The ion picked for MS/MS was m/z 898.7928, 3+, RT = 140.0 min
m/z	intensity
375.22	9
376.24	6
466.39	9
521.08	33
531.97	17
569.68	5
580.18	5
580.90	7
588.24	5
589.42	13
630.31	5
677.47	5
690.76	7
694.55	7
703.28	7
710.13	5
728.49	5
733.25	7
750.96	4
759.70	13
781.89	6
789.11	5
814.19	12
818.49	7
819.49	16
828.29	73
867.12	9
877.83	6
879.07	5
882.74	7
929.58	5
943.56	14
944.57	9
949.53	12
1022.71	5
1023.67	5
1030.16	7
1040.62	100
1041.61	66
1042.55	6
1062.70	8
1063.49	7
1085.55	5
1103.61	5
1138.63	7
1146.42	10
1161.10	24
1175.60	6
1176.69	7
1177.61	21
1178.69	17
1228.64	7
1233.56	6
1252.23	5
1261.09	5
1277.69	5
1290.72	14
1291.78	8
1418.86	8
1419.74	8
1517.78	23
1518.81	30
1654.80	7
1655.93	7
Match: (tmt)-SSPETSMLLDQVHPPINEDSLR
Chance of being right: 0.99
Not ruled out: none found
Mods: a TMT 6/10/11-plex tag on the N-terminus; Formula: C112[13C]4H189N30[15N]O40S; Calculated mass: 2693.3533 Da; Explained intensity: 66%; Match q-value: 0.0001; Protein: C2 domain-containing protein 3 (C2CD3, Q4AC94); Residues: 338-359; Taxon: Homo sapiens; Neutral mass: 2693.357 Da
Fragment annotation: 375.22: y3, 733.25: y6, 943.56: y8, 1040.62: y9, 521.08: y9(2+), 1177.61: y10, 589.42: y10(2+), 1146.42: y20(2+), 630.31: b4, 818.49: b6, 949.53: b7, 1062.70: b8, 531.97: b8(2+), 1175.60: b9, 1290.72: b10, 1418.86: b11, 710.13: b11(2+), 1517.78: b12, 759.70: b12(2+), 1654.80: b13, 828.29: b13(2+), 1022.71: y9-H2O, 1023.67: y9-NH3, 944.57: y8 M+1, 1041.61: y9 M+1, 1178.69: y10 M+1, 1291.78: b10 M+1, 1419.74: b11 M+1, 1655.93: b13 M+1

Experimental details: The sample under study is from Homo sapiens. Sample details: run type: fraction series; strain: Jurkat; material: cells; health: T-cell acute lymphoblastic leukemia cell line; time: 4 hours; tmt channels: vehicle (DMSO) x3, ALV1 1 µM, ALV2 1 µM; fraction: 11. Enzymatic digestion was performed using trypsin. Measured on Orbitrap Fusion Lumos (CID). Fragment m/z values are accurate only to about 0.5.